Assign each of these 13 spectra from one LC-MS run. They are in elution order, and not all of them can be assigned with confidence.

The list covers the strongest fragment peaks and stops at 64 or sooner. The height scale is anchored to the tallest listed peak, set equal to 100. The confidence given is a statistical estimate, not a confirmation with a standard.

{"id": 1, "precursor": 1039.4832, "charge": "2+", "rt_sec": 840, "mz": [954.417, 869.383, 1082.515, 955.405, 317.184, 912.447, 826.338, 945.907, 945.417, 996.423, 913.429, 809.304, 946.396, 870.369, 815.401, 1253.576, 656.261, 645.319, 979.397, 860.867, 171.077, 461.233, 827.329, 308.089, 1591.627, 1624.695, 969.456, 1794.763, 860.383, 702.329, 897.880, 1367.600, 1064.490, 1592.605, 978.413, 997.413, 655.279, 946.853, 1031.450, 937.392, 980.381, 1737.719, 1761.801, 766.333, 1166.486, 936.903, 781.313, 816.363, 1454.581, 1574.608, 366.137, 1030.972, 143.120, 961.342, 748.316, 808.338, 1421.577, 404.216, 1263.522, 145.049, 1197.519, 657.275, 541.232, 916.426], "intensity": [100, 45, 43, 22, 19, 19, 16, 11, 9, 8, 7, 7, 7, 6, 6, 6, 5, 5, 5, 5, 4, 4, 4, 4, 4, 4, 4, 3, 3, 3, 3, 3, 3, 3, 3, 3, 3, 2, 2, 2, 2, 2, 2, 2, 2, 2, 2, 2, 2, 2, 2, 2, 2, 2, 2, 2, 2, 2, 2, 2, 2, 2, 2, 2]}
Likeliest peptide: GLP(+15.99)GP(+15.99)P(+15.99)GSNGNP(+15.99)GPP(+15.99)GPSGSP(+15.99)GK (0.70)
Identified fragments:
- 317.184: y3 +P(+15.99)GK
- 404.216: y4 +S
- 461.233: y5 +G
- 645.319: y7 +PS
- 702.329: y8 +G
- 815.401: y9 +P(+15.99)
- 912.447: y10 +P
- 969.456: y11 +G
- 1082.515: y12 +P(+15.99)
- 1253.576: y14 +GN
- 1367.600: y15 +N
- 1624.695: y18 +P(+15.99)GS
- 869.383: y19^2 +P(+15.99)
- 1794.763: y20 +G
- 897.880: y20^2
- 954.417: y21^2 +P(+15.99)
- 996.423: b11
- 1166.486: b13 +P(+15.99)G
- 1761.801: b20
- 1064.490: y12-H2O
- 860.383: y19-H2O^2
- 860.867: y19-NH3^2
- 945.417: y21-H2O^2
- 945.907: y21-NH3^2
- 808.338: b9-NH3
- 978.413: b11-H2O
- 979.397: b11-NH3
- 143.120: a2
- 1030.972: precursor-NH3^2
- 171.077: int P(+15.99)G

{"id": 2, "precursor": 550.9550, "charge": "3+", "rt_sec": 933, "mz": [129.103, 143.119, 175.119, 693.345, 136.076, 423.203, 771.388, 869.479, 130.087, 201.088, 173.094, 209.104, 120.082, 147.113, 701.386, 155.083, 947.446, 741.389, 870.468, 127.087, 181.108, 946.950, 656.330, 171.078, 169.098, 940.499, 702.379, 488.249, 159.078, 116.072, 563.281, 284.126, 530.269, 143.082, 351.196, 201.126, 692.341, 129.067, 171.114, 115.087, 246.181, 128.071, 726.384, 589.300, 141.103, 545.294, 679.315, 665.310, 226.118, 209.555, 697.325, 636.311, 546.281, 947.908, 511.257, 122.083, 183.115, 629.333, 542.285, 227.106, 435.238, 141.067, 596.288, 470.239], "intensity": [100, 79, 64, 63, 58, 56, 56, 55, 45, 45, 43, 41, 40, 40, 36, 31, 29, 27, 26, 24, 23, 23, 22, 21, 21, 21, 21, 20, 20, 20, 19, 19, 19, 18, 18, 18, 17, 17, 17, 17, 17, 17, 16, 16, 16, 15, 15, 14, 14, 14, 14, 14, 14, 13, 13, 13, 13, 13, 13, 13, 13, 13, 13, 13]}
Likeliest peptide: AEAGPEGVAPAPEGEK(+14.02)K (0.25); else AEAGPEGVAPAPE(+14.02)GEKK (0.10); else AEAGPEGVAPAPEGE(+14.02)KK (0.05)
The doubt is over which residue is modified.
Identified fragments (top candidate):
- 147.113: y1 +K
- 701.386: y6
- 351.196: y6^2
- 869.479: y8 +PA
- 435.238: y8^2
- 940.499: y9 +A
- 201.088: b2 +AE
- 129.103: y1-H2O
- 130.087: y1-NH3
- 201.126: y3-NH3^2
- 173.094: a2

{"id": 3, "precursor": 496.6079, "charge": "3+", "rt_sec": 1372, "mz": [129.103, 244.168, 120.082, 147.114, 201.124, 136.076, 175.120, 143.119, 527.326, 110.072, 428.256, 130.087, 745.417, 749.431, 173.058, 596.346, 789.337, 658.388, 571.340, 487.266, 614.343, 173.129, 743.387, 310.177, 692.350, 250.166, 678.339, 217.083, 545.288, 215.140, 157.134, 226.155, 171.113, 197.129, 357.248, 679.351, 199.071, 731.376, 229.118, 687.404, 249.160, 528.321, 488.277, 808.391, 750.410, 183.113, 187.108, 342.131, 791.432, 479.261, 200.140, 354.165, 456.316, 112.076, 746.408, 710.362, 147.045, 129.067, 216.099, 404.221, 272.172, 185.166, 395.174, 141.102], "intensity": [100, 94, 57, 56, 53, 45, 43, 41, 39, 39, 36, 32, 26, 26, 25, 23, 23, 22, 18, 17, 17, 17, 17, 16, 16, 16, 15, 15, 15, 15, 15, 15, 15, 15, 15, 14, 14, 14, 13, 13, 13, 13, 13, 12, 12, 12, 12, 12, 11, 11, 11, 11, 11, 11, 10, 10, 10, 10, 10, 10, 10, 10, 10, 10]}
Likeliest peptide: DGK(+14.02)LVSESSDVLPK (0.80)
Identified fragments:
- 147.114: y1 +K
- 244.168: y2 +P
- 357.248: y3 +L
- 456.316: y4 +V
- 571.340: y5 +D
- 658.388: y6 +S
- 745.417: y7 +S
- 173.058: b2 +DG
- 428.256: b4 +K(+14.02)L
- 527.326: b5 +V
- 614.343: b6 +S
- 743.387: b7 +E
- 129.103: y1-H2O
- 130.087: y1-NH3
- 226.155: y2-H2O
- 596.346: b6-H2O

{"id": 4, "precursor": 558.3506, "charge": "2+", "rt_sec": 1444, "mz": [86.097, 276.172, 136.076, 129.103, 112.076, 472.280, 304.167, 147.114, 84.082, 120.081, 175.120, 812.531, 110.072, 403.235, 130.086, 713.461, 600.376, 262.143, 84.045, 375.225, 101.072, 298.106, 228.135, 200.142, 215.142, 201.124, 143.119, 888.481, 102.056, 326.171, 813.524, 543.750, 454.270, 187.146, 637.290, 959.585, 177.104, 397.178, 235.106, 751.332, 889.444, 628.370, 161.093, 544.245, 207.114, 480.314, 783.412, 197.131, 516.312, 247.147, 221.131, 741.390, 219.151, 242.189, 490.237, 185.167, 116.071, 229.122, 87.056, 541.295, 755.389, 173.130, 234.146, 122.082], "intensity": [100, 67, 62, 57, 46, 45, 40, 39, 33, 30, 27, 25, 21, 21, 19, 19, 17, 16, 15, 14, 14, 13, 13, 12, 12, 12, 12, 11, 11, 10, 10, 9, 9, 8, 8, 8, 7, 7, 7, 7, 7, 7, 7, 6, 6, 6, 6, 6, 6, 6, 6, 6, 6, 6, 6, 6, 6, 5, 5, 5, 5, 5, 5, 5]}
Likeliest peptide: K(+27.99)FVIKPIDK (0.85)
Chemical formula: C54H90N12O13
Error: +10.4 ppm
Identified fragments:
- 147.114: y1 +K
- 262.143: y2 +D
- 375.225: y3 +I
- 472.280: y4 +P
- 600.376: y5 +K
- 713.461: y6 +I
- 812.531: y7 +V
- 959.585: y8 +F
- 304.167: b2 +K(+27.99)F
- 403.235: b3 +V
- 130.086: y1-NH3
- 454.270: y4-H2O
- 129.103: a1
- 276.172: a2
- 219.151: int FV-CO
- 242.189: int IK
- 247.147: int FV
- 326.171: int PID
- 84.082: Imm-K-NH3
- 86.097: Imm-L/I
- 120.081: Imm-F

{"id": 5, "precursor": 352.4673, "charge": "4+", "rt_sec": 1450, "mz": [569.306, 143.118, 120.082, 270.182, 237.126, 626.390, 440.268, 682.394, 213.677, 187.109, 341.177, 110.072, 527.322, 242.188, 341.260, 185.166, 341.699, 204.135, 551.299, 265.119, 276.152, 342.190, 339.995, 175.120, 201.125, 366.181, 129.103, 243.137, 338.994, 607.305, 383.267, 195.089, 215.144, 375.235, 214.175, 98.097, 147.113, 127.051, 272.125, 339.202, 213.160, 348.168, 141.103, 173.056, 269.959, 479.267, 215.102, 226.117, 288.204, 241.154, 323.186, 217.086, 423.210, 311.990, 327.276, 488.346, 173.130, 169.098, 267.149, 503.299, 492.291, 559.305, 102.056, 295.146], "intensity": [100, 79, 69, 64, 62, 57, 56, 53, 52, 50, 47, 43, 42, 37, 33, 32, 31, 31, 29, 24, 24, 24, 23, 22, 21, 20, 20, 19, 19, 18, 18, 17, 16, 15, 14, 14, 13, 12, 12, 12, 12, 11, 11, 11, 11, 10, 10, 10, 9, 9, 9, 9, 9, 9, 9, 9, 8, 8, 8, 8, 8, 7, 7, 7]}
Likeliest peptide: VK(+14.02)VLGDVIEVHGK (0.85)
Chemical formula: C64H111N17O18
Error: +7.7 ppm
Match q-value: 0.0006
Protein match: Alpha-crystallin B chain (CRYAB, P02511)
Identified fragments:
- 147.113: y1 +K
- 204.135: y2 +G
- 440.268: y4 +VH
- 569.306: y5 +E
- 682.394: y6 +I
- 341.699: y6^2
- 242.188: b2 +VK(+14.02)
- 341.260: b3 +V
- 626.390: b6 +LGD
- 129.103: y1-H2O
- 187.109: y2-NH3
- 323.186: y3-H2O
- 551.299: y5-H2O
- 276.152: y5-H2O^2
- 270.182: int VLG
- 272.125: int GDV
- 348.168: int EVH-H2O
- 366.181: int EVH
- 479.267: int IEVH
- 102.056: Imm-E
- 110.072: Imm-H

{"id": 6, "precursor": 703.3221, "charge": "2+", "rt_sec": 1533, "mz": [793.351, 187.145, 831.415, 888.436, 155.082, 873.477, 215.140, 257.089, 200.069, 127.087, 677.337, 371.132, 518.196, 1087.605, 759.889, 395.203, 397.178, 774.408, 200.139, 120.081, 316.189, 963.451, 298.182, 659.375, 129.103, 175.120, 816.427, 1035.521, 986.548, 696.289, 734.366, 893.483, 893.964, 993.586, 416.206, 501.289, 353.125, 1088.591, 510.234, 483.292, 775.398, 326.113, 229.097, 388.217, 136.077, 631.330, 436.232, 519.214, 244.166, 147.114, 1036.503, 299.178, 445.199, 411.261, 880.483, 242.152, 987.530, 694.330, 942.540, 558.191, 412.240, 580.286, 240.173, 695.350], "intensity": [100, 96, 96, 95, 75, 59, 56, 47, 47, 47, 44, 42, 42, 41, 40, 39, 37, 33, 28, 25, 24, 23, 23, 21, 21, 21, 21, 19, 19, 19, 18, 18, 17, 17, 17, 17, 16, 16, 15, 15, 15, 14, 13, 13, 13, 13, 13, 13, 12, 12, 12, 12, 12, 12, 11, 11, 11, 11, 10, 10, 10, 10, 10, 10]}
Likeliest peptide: (+27.99)-GGGGNFGPGPGSNFR (0.90)
Chemical formula: C60H84N20O20
Error: +8.9 ppm
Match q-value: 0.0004
Protein match: Heterogeneous nuclear ribonucleoproteins A2/B1 (HNRNPA2B1, P22626)
Identified fragments:
- 175.120: y1 +R
- 436.232: y3 +NF
- 580.286: y5 +GS
- 677.337: y6 +P
- 734.366: y7 +G
- 831.415: y8 +P
- 416.206: y8^2
- 888.436: y9 +G
- 200.069: b3 +(+27.99)-GGG
- 257.089: b4 +G
- 371.132: b5 +N
- 518.196: b6 +F
- 353.125: b5-H2O
- 558.191: b7-NH3
- 510.234: int PGPGSN
- 120.081: Imm-F

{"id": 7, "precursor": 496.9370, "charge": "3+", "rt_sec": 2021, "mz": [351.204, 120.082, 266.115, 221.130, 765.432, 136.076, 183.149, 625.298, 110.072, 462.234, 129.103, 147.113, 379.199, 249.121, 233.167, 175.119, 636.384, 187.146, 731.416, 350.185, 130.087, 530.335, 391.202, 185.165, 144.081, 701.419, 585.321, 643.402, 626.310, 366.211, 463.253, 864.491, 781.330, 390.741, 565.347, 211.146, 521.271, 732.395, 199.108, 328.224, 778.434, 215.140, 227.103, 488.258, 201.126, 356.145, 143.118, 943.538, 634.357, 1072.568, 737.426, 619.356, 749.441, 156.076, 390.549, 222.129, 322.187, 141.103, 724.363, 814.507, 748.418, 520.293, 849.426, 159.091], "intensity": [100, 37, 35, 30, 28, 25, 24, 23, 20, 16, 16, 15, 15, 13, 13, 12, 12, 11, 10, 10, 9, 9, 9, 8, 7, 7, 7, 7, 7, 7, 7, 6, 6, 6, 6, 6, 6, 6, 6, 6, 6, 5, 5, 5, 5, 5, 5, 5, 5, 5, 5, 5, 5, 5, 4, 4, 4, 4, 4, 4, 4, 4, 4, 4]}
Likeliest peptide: (+27.99)-LRPVAAEVYGTER (0.50)
Identified fragments:
- 175.119: y1 +R
- 462.234: y4 +GTE
- 625.298: y5 +Y
- 724.363: y6 +V
- 565.347: b5
- 636.384: b6 +A
- 765.432: b7 +E
- 864.491: b8 +V
- 619.356: b6-NH3
- 136.076: Imm-Y

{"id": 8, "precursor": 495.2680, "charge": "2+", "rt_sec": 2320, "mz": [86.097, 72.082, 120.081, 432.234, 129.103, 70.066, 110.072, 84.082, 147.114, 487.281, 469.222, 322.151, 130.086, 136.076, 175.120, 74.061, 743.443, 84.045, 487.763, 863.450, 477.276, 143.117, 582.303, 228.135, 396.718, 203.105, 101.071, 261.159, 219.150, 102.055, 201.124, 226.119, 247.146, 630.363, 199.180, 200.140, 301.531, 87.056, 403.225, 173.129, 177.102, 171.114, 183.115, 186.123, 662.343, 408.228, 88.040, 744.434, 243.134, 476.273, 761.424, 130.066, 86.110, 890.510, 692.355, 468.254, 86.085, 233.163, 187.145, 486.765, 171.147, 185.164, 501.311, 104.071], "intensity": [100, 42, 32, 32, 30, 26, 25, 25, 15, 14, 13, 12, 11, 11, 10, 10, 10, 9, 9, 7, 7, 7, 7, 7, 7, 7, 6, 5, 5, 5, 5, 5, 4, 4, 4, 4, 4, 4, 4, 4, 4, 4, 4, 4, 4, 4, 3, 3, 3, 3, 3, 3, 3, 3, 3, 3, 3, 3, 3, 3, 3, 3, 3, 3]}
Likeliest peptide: (+27.99)-GVHFIFNK (0.70)
Identified fragments:
- 147.114: y1 +K
- 261.159: y2 +N
- 408.228: y3 +F
- 403.225: y6^2 +HFI
- 322.151: b3 +(+27.99)-GVH
- 469.222: b4 +F
- 582.303: b5 +I
- 129.103: y1-H2O
- 130.086: y1-NH3
- 72.082: Imm-V
- 84.082: Imm-K-NH3
- 86.097: Imm-L/I
- 87.056: Imm-N
- 110.072: Imm-H
- 120.081: Imm-F

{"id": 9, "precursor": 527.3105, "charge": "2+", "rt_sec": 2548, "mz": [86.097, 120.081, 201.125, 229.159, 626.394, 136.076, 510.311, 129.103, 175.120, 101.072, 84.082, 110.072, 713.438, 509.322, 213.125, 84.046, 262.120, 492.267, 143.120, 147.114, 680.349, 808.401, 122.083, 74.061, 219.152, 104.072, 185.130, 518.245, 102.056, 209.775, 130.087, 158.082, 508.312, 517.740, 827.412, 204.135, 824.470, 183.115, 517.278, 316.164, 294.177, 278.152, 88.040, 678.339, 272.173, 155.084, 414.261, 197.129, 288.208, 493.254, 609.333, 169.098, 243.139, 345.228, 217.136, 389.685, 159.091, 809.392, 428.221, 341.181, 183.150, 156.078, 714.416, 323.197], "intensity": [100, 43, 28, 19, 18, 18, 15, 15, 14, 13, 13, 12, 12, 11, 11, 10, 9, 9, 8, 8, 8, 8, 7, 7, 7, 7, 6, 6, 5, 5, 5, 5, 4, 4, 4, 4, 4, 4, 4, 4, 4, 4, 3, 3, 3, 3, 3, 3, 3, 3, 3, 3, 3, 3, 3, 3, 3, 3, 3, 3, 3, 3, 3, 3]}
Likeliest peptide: (+27.99)-ALQSPALGLR (0.90)
Chemical formula: C46H80N14O14
Error: +8.2 ppm
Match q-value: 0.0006
Protein match: Ras GTPase-activating-like protein IQGAP1 (IQGAP1, P46940)
Identified fragments:
- 175.120: y1 +R
- 288.208: y2 +L
- 345.228: y3 +G
- 626.394: y6 +PAL
- 713.438: y7 +S
- 213.125: b2 +(+27.99)-AL
- 341.181: b3 +Q
- 428.221: b4 +S
- 824.470: y8-NH3
- 185.130: a2
- 84.046: Imm-Q-NH3
- 86.097: Imm-L/I
- 101.072: Imm-Q

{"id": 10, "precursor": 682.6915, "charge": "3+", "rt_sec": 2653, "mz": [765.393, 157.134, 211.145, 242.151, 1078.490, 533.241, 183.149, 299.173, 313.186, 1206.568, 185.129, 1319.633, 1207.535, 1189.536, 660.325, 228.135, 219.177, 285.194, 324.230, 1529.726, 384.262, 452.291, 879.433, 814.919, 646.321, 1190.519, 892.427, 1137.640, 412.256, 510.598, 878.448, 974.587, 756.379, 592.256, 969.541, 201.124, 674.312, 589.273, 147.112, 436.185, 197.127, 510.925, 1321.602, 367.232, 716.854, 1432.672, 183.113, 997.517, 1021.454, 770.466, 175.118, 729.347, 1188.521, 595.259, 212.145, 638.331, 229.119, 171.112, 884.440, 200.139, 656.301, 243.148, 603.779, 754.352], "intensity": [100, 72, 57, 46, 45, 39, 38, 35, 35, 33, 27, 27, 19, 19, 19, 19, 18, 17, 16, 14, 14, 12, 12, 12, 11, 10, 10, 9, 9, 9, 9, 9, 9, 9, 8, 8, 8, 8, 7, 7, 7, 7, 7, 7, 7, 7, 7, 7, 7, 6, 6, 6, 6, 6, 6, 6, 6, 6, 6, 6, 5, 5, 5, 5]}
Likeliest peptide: AIGAVPLIQGEYM(+57.02)IPC(+57.02)EK (0.40); else AIGAVPLIQGE(+57.02)YMIPC(+57.02)EK (0.30)
The doubt is over which residue is modified.
Identified fragments (top candidate):
- 147.112: y1 +K
- 436.185: y3 +C(+57.02)E
- 533.241: y4 +P
- 646.321: y5 +I
- 592.256: y9^2
- 656.301: y10^2 +Q
- 185.129: b2 +AI
- 242.151: b3 +G
- 313.186: b4 +A
- 412.256: b5 +V
- 157.134: a2
- 285.194: a4
- 384.262: a5
- 228.135: int GAV
- 299.173: int IQG
- 324.230: int PLI

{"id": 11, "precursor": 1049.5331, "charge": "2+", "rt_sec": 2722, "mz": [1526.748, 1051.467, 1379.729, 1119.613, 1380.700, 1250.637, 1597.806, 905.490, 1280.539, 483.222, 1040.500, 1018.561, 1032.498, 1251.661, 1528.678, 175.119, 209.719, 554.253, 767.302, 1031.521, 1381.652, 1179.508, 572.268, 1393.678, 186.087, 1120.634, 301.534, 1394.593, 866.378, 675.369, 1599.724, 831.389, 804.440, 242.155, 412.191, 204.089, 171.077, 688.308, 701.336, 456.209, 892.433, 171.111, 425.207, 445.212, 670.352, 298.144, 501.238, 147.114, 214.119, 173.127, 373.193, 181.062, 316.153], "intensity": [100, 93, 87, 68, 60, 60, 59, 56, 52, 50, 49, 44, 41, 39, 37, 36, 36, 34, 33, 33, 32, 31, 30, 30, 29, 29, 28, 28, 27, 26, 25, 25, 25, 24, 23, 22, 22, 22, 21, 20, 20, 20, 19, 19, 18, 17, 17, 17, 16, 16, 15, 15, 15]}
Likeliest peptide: ESVNAAFEMTLTEGSK(+14.02)LEK (0.55); else ESVNAAFEMTLTE(+14.02)GSKLEK (0.15); else ESVNAAFEMTLTEGSKLE(+14.02)K (0.15)
The doubt is over which residue is modified.
Protein match: Enoyl-CoA hydratase, mitochondrial (ECHS1, P30084)
Identified fragments (top candidate):
- 147.114: y1 +K
- 804.440: y7
- 905.490: y8 +T
- 1018.561: y9 +L
- 1119.613: y10 +T
- 1379.729: y12 +EM
- 1526.748: y13 +F
- 1597.806: y14 +A
- 316.153: b3 +ESV
- 501.238: b5 +NA
- 572.268: b6 +A
- 298.144: b3-H2O
- 412.191: b4-H2O
- 483.222: b5-H2O
- 554.253: b6-H2O
- 701.336: b7-H2O
- 1040.500: precursor-H2O^2

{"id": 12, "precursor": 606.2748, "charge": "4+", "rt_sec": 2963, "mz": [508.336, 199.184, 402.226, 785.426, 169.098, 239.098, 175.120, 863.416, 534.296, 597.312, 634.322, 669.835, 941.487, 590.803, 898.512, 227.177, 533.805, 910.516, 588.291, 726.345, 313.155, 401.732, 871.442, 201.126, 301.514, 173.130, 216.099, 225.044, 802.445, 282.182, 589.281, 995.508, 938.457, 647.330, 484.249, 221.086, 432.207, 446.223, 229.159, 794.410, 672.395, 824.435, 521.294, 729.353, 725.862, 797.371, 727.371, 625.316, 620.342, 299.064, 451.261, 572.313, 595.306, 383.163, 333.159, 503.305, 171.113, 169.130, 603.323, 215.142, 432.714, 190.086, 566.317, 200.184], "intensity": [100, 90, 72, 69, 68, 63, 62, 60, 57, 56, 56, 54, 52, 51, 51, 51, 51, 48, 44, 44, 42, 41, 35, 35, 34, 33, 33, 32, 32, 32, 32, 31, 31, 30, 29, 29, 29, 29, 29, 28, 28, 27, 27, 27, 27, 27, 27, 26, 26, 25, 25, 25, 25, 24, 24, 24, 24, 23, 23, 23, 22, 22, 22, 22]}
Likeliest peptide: NAFAC(+57.02)FDEEASGFIHEDH(+57.02)LR (0.30); else NAFAC(+57.02)FDEEASGFIHED(+57.02)HLR (0.05)
The doubt is over which residue is modified.
Identified fragments (top candidate):
- 175.120: y1 +R
- 597.312: y4 +DH(+57.02)L
- 726.345: y5 +E
- 863.416: y6 +H
- 432.207: y6^2
- 590.803: y9^2 +GFI
- 634.322: y10^2 +S
- 669.835: y11^2 +A
- 333.159: b3 +NAF
- 625.316: y10-H2O^2

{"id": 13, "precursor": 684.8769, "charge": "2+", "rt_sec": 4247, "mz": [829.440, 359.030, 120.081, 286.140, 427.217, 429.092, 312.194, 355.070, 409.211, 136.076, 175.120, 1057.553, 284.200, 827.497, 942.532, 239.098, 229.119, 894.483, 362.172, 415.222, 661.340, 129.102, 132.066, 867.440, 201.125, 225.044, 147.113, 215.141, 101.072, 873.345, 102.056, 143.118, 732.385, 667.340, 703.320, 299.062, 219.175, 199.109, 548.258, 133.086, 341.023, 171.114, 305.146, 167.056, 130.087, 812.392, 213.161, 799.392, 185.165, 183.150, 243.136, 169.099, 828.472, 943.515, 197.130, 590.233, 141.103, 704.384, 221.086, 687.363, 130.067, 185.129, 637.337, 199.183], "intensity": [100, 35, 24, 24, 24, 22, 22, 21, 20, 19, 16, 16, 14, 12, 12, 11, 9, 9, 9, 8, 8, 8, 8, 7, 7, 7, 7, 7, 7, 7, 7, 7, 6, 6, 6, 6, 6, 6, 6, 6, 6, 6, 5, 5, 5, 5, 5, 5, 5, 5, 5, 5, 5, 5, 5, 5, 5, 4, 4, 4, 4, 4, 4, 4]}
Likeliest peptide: (+27.99)-IGLDLPALNMQR (0.85)
Chemical formula: C59H101N17O18S
Error: +11.8 ppm
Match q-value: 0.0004
Protein match: Myeloperoxidase (MPO, P05164)
Identified fragments:
- 175.120: y1 +R
- 548.258: y4 +NMQ
- 732.385: y6 +AL
- 829.440: y7 +P
- 415.222: y7^2
- 942.532: y8 +L
- 1057.553: y9 +D
- 199.109: b2 +(+27.99)-IG
- 312.194: b3 +L
- 427.217: b4 +D
- 409.211: b4-H2O
- 171.114: a2
- 284.200: a3
- 286.140: int GLD
- 101.072: Imm-Q

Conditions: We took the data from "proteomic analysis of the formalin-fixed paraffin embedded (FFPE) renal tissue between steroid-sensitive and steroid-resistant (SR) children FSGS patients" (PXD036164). The specimen is from Homo sapiens. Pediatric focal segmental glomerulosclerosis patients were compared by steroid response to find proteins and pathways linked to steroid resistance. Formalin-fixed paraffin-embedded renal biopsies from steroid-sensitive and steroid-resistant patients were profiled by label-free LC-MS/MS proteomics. Sample conditions: material: kidney biopsy, formalin-fixed paraffin-embedded; clinical group: focal segmental glomerulosclerosis (children). Proteolytic enzyme: trypsin. Fragment spectra were generated by HCD and measured on Q Exactive HF.